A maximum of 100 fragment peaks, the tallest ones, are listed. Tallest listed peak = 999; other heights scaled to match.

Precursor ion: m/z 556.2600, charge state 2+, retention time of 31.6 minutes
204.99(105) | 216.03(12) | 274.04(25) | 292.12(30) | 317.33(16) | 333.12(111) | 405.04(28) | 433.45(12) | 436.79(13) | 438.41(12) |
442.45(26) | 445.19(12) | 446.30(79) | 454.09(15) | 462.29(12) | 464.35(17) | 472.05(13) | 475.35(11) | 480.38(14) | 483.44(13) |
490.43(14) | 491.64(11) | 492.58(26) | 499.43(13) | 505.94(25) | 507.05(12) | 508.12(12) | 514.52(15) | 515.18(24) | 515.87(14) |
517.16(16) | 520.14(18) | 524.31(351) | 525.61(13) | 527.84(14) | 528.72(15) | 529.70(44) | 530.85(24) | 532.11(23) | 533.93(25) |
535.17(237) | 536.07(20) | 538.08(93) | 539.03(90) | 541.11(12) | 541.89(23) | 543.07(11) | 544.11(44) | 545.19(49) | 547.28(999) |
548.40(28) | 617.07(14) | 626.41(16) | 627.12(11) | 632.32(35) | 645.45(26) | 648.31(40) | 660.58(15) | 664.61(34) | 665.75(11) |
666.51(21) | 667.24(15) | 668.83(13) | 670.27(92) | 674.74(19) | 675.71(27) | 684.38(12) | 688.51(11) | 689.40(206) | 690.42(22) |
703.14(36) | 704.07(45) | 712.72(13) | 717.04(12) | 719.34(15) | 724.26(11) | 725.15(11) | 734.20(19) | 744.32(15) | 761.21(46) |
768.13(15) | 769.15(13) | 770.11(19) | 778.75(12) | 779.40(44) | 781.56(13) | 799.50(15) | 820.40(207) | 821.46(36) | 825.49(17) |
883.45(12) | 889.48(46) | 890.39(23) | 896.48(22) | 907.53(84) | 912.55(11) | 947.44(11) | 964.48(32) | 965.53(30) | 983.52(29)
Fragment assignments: b2 at 204.99, b3-H2O at 274.04, b3 at 292.12, y3 at 333.12, b4-H2O at 405.04, y4 at 446.30, precursor-H2O^2+ at 547.28, y6 at 632.32, b7-H2O at 648.31, y7 at 689.40, y7 isotope at 690.42, b8 at 779.40, y8 at 820.40, y8 isotope at 821.46, y9-H2O at 889.48, y9 at 907.53, y10 at 964.48
Best hit: M[Oxidation]GSMGSVIGEK (0.99)
PTMs: oxidation on M1 | Calculated monoisotopic mass: 1110.5049 Da | Share of listed intensity explained: 48% | Cleavages seen: 7 of 10 | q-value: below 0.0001 | From protein: Acetyl-coenzyme A carboxylase carboxyl transferase subunit beta (accD, A6QHN5) | Precursor neutral mass: 1110.505 Da | Order not fixed by the main ion series: S6-V7, G9-K11

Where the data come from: Sample source (organism): Staphylococcus aureus subsp. aureus str. Newman. The digest was prepared with trypsin. The method of fragmentation was CID. MS2 resolution: low (0.5 m/z tolerance).